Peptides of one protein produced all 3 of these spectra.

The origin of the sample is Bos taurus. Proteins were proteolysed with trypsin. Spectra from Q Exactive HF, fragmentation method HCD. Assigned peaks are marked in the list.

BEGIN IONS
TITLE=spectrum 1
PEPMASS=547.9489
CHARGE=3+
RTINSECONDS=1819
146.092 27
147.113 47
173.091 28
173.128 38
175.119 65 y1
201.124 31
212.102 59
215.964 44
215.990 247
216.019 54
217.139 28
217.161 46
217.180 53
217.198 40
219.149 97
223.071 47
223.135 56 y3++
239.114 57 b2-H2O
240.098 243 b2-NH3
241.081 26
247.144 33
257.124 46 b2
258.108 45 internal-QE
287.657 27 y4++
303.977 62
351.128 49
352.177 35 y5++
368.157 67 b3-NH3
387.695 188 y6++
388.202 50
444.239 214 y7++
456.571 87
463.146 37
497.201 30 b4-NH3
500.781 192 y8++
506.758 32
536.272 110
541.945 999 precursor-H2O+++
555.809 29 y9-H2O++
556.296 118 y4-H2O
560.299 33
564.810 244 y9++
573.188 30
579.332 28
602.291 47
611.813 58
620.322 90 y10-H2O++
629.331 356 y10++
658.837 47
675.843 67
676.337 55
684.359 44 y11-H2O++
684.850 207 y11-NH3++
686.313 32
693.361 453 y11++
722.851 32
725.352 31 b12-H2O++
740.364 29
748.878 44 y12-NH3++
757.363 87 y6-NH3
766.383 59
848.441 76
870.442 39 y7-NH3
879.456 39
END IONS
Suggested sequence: QQQEQLLAEENRR, secure

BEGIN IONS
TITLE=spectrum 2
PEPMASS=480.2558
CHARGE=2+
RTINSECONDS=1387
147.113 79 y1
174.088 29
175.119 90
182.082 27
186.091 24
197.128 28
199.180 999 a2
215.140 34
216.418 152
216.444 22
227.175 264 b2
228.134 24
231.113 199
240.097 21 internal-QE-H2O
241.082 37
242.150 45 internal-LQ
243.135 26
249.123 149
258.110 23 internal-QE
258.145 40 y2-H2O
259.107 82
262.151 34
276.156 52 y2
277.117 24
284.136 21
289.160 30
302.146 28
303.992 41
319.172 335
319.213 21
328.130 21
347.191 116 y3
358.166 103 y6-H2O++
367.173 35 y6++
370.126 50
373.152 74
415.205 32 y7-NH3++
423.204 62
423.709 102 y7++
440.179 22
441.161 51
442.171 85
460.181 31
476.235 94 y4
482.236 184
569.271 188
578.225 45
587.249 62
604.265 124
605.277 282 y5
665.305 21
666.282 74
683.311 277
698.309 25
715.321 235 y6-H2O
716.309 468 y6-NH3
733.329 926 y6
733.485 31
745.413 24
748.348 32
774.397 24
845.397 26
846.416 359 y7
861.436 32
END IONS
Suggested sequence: LLQEEAEK, secure

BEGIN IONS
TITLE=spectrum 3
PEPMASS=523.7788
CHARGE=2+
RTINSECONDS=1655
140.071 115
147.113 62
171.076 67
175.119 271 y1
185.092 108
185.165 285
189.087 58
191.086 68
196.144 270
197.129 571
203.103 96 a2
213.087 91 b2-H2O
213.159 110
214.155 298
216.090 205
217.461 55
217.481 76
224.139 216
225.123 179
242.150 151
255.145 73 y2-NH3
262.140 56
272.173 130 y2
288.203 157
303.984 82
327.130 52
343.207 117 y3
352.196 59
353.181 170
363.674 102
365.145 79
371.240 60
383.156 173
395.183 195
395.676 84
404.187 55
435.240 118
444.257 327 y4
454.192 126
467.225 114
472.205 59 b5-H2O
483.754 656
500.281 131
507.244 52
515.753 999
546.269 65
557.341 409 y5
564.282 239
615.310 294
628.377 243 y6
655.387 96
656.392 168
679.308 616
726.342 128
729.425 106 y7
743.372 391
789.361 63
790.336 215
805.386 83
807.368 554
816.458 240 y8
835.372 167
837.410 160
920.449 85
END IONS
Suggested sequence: ETSTALTAPR, secure
Probably mixed in: QLQDEM[+15.9949]LR (2+, m/z 524.76): b2 at 242.150; y2 at 288.203; y3 at 435.240; y4 at 564.282; y5 at 679.308; y6 at 807.368; y7 at 920.449

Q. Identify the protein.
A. Plectin (PLEC, A0A3Q1MRS3).